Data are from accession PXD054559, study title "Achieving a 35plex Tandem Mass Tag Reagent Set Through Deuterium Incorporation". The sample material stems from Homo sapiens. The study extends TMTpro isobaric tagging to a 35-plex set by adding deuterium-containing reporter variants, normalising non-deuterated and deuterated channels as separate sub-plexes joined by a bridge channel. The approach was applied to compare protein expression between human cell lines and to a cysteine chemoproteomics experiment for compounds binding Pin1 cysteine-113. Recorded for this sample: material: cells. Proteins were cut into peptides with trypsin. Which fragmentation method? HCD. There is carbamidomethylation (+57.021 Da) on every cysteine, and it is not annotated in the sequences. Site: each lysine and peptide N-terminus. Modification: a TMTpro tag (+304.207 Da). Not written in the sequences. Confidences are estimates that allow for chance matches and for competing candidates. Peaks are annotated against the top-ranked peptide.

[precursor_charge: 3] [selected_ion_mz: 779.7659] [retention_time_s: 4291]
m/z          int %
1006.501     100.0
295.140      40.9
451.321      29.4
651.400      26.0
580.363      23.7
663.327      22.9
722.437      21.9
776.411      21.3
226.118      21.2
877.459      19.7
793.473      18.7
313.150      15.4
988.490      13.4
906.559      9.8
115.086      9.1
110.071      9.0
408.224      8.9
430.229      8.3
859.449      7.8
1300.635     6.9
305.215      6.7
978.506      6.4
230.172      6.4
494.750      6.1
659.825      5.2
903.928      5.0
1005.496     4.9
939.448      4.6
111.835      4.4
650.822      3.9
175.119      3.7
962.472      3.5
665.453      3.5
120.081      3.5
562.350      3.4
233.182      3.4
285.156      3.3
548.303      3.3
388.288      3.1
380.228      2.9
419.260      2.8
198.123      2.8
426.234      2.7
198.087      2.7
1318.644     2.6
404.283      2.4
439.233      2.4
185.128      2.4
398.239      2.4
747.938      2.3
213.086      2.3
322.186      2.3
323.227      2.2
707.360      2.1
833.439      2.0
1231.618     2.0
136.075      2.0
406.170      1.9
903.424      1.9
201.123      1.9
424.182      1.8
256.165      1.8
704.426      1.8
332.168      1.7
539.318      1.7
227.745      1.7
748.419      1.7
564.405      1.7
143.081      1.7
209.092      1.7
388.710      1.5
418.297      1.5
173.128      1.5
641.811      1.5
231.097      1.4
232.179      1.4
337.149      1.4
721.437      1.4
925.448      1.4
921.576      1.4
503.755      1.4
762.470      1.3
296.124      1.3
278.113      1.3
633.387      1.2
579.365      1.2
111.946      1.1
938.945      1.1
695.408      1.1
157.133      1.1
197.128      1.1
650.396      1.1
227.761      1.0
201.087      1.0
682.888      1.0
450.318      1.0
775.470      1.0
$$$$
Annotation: 451.321 is y1+ +K | 580.363 is y2+ +E | 651.400 is y3+ +A | 722.437 is y4+ +A | 793.473 is y5+ +A | 906.559 is y6+ +L | 419.260 is b1+ +N | 548.303 is b2+ +E | 663.327 is b3+ +D | 776.411 is b4+ +I | 877.459 is b5+ +T | 1006.501 is b6+ +E | 1231.618 is b8+ +PQ | 1318.644 is b9+ +S | 562.350 is y2-H2O+ | 633.387 is y3-H2O+ | 704.426 is y4-H2O+ | 775.470 is y5-H2O+ | 859.449 is b5-H2O+ | 988.490 is b6-H2O+ | 1300.635 is b9-H2O+ | 748.419 is a4+ | 978.506 is a6+ | 115.086 is internal AA-CO | 143.081 is internal AA | 157.133 is internal LA-CO | 173.128 is internal SI-CO | 185.128 is internal LA | 198.123 is internal PQ-CO | 201.087 is internal AE | 201.123 is internal SI | 213.086 is internal TE-H2O | 226.118 is internal PQ | 231.097 is internal TE | 256.165 is internal LAA | 295.140 is internal PQS-H2O | 313.150 is internal PQS | 426.234 is internal PQSI | 539.318 is internal PQSIL | 305.215 is tag ion
Leading candidate: NEDITEPQSILAAAEK (high, 99%)
Modifications: only the fixed ones | Calculated mass: 2336.2721 Da | Error: +1.6 ppm | Backbone bonds with an ion: 14 of 15 | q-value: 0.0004 | Protein match: Glutathione S-transferase kappa 1 (GSTK1, Q9Y2Q3) | Residues: 129-144 | Residues whose order the peaks leave open: P7-Q8